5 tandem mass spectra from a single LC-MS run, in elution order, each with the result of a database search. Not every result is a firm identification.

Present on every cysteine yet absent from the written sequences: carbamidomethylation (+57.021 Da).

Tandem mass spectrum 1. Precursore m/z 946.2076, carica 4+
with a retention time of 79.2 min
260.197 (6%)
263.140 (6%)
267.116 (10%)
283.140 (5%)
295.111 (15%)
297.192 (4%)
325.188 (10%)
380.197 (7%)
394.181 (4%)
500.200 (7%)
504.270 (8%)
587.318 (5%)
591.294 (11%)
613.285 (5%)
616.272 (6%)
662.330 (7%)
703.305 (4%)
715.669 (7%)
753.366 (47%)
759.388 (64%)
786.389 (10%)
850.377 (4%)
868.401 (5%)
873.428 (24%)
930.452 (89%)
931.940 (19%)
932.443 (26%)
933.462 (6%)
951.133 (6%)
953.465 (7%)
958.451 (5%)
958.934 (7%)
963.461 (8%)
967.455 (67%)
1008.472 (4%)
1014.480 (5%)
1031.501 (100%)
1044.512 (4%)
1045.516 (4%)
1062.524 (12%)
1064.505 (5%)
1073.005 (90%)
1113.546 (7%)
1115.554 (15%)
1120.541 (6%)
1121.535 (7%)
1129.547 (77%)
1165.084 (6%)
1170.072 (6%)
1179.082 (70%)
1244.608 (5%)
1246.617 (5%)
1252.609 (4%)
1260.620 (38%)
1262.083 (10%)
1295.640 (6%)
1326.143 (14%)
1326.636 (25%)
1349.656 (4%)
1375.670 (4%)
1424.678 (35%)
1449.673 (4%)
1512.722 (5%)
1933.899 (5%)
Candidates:
  YLSDHSFLVSQGDREQAPNLVYMVTGNPASDEIK selected as M+1, probability 90%
Elemental formula: C165H254N44O56S
Share of listed intensity explained: 92%
Fragment ions: 260.197 -> y(2), 263.140 -> int(VY), 267.116 -> int(YM-28), 283.140 -> int(APN), 295.111 -> int(YM), 325.188 -> int(PNL), 380.197 -> y(7)^2, 394.181 -> int(VYM), 500.200 -> int(PASDE), 504.270 -> y(4), 587.318 -> int(PNLVY), 591.294 -> y(5), 613.285 -> int(PASDEI), 616.272 -> b(5), 662.330 -> y(6), 703.305 -> b(6), 715.669 -> b(19)^3, 753.366 -> b(20)^3, 759.388 -> y(7), 786.389 -> b(21)^3, 850.377 -> b(7), 873.428 -> y(8), 930.452 -> y(9), 931.940 -> b(16)^2, 932.443 -> b(16)^2 13C, 951.133 -> b(25)^3, 958.451 -> b(17)-18^2, 958.934 -> b(17)-17^2, 963.461 -> b(8), 967.455 -> b(17)^2, 1014.480 -> y(10)-17, 1031.501 -> y(10), 1044.512 -> b(9)-18, 1045.516 -> b(9)-18 13C, 1062.524 -> b(9), 1064.505 -> b(19)-17^2, 1073.005 -> b(19)^2, 1113.546 -> y(11)-17, 1120.541 -> b(20)-18^2, 1129.547 -> b(20)^2, 1170.072 -> b(21)-18^2, 1179.082 -> b(21)^2, 1252.609 -> y(23)^2, 1260.620 -> b(22)^2, 1326.143 -> b(23)^2, 1326.636 -> b(23)^2 13C, 1375.670 -> b(24)^2, 1424.678 -> y(13), 1449.673 -> b(13), 1933.899 -> b(17)

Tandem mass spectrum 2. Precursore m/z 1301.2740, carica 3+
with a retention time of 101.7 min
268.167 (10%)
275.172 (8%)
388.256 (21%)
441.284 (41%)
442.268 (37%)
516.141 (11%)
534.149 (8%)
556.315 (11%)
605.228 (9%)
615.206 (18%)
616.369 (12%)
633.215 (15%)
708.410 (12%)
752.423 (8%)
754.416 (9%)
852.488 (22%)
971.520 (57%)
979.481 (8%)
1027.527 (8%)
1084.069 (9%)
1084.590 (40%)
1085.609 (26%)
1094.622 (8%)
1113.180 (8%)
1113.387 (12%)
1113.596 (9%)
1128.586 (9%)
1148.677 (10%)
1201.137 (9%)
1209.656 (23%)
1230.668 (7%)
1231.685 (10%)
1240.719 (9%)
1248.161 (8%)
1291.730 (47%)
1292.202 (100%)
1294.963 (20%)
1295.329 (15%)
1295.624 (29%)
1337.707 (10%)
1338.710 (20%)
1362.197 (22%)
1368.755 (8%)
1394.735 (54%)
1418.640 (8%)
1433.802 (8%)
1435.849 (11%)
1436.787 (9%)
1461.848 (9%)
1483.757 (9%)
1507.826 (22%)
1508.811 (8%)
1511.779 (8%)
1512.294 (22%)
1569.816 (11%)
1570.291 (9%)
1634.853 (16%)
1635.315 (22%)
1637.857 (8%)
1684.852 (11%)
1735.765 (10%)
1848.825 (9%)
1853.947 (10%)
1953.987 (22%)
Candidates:
  ECEDVMDWIN[Deamidated]DKEAIVTSEELGQDLEHVEVLQK, probability 45%
  ECEDVMDWINDKEAIVTSEELGQDLEHVEVLQK selected as M+1, probability 40%
  ECEDVMDWINDKEAIVTSEELGQ[Deamidated]DLEHVEVLQK, probability 5%
Fragment ions (top candidate): 275.172 -> y(2), 388.256 -> y(3), 442.268 -> int(KEAI), 516.141 -> b(4)-18, 534.149 -> b(4), 605.228 -> a(5), 615.206 -> b(5)-18, 616.369 -> y(5), 633.215 -> b(5), 754.416 -> y(13)^2, 852.488 -> y(7), 1094.622 -> y(9), 1209.656 -> y(10), 1337.707 -> y(11), 1394.735 -> y(12), 1507.826 -> y(13), 1512.294 -> y(26)^2, 1635.315 -> y(28)^2, 1684.852 -> y(29)^2, 1953.987 -> y(17)

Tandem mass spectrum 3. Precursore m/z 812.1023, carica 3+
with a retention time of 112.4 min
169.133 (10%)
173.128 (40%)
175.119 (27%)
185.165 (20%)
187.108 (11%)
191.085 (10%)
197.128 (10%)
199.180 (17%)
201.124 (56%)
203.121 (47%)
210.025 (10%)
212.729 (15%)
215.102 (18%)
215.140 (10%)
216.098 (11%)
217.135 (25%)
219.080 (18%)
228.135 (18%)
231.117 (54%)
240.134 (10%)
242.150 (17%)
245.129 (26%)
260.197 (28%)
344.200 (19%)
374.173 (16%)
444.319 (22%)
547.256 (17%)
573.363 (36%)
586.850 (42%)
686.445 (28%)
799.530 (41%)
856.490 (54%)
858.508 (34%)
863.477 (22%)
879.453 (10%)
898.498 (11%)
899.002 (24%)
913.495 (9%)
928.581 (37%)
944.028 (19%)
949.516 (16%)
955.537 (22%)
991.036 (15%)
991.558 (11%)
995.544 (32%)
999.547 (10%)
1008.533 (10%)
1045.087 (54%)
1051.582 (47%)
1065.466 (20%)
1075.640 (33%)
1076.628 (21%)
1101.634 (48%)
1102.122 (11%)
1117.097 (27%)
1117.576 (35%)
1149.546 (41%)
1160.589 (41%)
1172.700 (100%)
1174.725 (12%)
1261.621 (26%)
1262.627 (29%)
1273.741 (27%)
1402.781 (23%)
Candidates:
  LSMSQLNEKETPFELIEALLK selected as M+1, probability 90%
Elemental formula: C109H181N25O35S
Share of listed intensity explained: 50%
Fragment ions: 173.128 -> a(2), 191.085 -> int(SM-28), 201.124 -> b(2), 216.098 -> int(SQ), 217.135 -> int(PF-28), 219.080 -> int(SM), 228.135 -> int(LN), 242.150 -> int(QL), 245.129 -> int(PF), 260.197 -> y(2), 374.173 -> int(PFE), 444.319 -> y(4), 547.256 -> b(5), 573.363 -> y(5), 586.850 -> y(10)^2, 686.445 -> y(6), 799.530 -> y(7), 928.581 -> y(8), 944.028 -> y(16)^2, 999.547 -> y(17)-17^2, 1051.582 -> y(18)^2, 1075.640 -> y(9), 1117.097 -> y(19)^2, 1172.700 -> y(10), 1261.621 -> b(11), 1262.627 -> b(11) 13C, 1273.741 -> y(11), 1402.781 -> y(12)

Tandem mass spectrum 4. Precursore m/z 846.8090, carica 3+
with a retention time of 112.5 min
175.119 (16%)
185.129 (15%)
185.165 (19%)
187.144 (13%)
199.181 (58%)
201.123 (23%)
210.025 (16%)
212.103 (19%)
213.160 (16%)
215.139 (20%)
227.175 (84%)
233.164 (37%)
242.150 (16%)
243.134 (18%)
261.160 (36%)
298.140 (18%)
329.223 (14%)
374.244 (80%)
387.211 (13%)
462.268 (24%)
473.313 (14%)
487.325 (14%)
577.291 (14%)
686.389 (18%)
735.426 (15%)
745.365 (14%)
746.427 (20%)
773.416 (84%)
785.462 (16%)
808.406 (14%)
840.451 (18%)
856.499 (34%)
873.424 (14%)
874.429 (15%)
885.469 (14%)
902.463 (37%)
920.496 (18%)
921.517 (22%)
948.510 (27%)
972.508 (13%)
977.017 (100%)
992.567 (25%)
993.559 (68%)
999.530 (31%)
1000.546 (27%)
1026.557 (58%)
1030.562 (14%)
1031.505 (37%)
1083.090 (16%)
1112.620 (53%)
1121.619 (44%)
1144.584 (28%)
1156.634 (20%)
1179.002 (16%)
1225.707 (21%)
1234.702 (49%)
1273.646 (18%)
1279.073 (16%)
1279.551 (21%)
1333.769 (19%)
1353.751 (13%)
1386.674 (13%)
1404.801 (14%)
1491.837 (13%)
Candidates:
  LLFLVGGFAESAVLQHAVQAALGAR, probability 99%
Elemental formula: C117H188N32O31
Share of listed intensity explained: 54%
Fragment ions: 175.119 -> y(1), 185.129 -> int(AL), 185.165 -> int(LV-28), 199.181 -> a(2), 213.160 -> int(LV), 227.175 -> b(2), 233.164 -> int(LF-28), 242.150 -> int(LQ), 261.160 -> int(LF), 374.244 -> b(3), 473.313 -> int(LFLV), 487.325 -> b(4), 686.389 -> y(7), 746.427 -> y(15)^2, 785.462 -> y(8), 856.499 -> y(9), 948.510 -> y(19)^2, 977.017 -> y(20)^2, 993.559 -> y(10), 1026.557 -> b(20)^2, 1083.090 -> y(22)^2, 1121.619 -> y(11), 1156.634 -> y(23)^2, 1234.702 -> y(12), 1333.769 -> y(13), 1404.801 -> y(14), 1491.837 -> y(15)

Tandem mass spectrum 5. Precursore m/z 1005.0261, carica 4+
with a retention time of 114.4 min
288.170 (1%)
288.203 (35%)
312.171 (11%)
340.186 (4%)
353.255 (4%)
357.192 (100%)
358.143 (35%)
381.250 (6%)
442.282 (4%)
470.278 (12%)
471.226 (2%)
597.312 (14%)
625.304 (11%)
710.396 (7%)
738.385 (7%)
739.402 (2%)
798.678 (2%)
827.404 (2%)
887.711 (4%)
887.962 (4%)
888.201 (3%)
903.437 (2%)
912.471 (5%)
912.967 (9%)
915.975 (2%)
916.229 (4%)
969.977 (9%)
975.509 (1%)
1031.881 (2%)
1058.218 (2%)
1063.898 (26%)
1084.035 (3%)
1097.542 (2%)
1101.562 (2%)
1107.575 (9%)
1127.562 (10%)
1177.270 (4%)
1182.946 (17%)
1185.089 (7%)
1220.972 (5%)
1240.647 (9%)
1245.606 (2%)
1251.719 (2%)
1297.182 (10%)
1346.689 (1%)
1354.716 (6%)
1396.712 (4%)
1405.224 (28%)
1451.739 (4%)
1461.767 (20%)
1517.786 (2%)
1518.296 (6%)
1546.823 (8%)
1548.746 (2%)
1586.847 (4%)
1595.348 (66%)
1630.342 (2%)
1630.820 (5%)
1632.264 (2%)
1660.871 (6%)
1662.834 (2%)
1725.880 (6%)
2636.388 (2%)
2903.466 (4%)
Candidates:
  GWLLPEMPGLITDILLSLDDRFLYFSNWLHGDLR selected as M+1, probability 90%
Elemental formula: C189H283N45O50S
Share of listed intensity explained: 83%
Fragment ions: 288.203 -> y(2), 340.186 -> int(LPE), 357.192 -> b(3), 358.143 -> int(PEM), 381.250 -> int(PGLI), 442.282 -> a(4), 470.278 -> b(4), 471.226 -> int(LPEM), 597.312 -> y(5), 625.304 -> int(PEMPGL), 710.396 -> y(6), 827.404 -> b(7), 912.471 -> y(14)^2, 912.967 -> y(14)^2 13C, 969.977 -> y(15)^2, 1063.898 -> y(27)^3, 1084.035 -> y(17)^2, 1097.542 -> y(9), 1107.575 -> y(28)^3, 1127.562 -> y(18)^2, 1182.946 -> y(30)^3, 1240.647 -> y(20)^2, 1297.182 -> y(21)^2, 1354.716 -> y(22)^2, 1396.712 -> y(23)-17^2, 1405.224 -> y(23)^2, 1451.739 -> b(25)-17^2, 1461.767 -> y(24)^2, 1518.296 -> y(25)^2, 1546.823 -> y(26)^2, 1586.847 -> y(27)-17^2, 1595.348 -> y(27)^2, 1660.871 -> y(28)^2

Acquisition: Material from Homo sapiens was analysed. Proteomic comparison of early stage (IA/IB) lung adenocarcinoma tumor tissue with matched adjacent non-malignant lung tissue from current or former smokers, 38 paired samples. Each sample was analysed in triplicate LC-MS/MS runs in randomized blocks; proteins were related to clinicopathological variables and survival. Digestion was done with trypsin. Which fragmentation method? HCD.